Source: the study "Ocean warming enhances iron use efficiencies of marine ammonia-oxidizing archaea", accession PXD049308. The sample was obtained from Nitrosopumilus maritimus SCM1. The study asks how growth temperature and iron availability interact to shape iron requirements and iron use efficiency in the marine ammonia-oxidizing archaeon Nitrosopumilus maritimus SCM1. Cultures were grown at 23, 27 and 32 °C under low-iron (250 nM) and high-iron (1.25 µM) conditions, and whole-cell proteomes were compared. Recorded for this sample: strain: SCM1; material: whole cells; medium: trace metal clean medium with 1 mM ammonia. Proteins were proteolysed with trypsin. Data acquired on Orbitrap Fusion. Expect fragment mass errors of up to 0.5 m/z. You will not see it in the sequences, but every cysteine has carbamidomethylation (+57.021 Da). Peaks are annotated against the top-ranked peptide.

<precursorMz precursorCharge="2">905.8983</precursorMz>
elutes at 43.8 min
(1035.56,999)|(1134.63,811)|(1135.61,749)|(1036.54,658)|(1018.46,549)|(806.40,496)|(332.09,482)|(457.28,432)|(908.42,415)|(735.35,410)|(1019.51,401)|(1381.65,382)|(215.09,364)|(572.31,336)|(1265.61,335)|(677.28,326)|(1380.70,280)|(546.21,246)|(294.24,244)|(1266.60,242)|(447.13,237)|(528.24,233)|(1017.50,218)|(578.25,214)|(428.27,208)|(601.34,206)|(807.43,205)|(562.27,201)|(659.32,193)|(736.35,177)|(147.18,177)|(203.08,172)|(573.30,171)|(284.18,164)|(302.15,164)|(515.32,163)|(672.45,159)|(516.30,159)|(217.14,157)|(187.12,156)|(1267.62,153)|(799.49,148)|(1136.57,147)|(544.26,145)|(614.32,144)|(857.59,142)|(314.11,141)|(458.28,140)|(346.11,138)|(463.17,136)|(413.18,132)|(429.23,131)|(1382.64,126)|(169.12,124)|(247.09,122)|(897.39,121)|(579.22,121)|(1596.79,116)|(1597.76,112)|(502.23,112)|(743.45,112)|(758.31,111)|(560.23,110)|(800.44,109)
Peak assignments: y1 +K 147.18, y2 +F 294.24, y3 +Y 457.28, y4 +D 572.31, y5 +Y 735.35, y6 +A 806.40, y8 +QT 1035.56, y9 +V 1134.63, y10 +M 1265.61, y11 +D 1380.70, y13 +SE 1596.79, b2 +VD 215.09, b3 +S 302.15, b5 +ED 546.21, b6 +M 677.28, y8-H2O 1017.50, y8-NH3 1018.46, b3-H2O 284.18, b4-H2O 413.18, b5-H2O 528.24, b6-H2O 659.32, b7-H2O 758.31, a2 187.12, y3 M+1 458.28, y5 M+1 736.35, y6 M+1 807.43, y8-NH3 M+1 1019.51, y8 M+1 1036.54, y10 M+1 1266.60, y13 M+1 1597.76
Potential peptides:
1) VDSEDMVQTAYDYFK - 99%
PTMs: none; Molecular formula: C80H115N17O29S; Theoretical neutral mass: 1809.7767 Da; Intensity explained: 59%; Bonds covered: 12 of 14; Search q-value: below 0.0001; Protein: N5-carboxyaminoimidazole ribonucleotide synthase (purK, A9A5N1); Protein positions: 158-172; Protein's organism: Nitrosopumilus maritimus; Precursor neutral mass: 1809.782 Da; Residues the ladder does not order: V1-D2, Q8-T9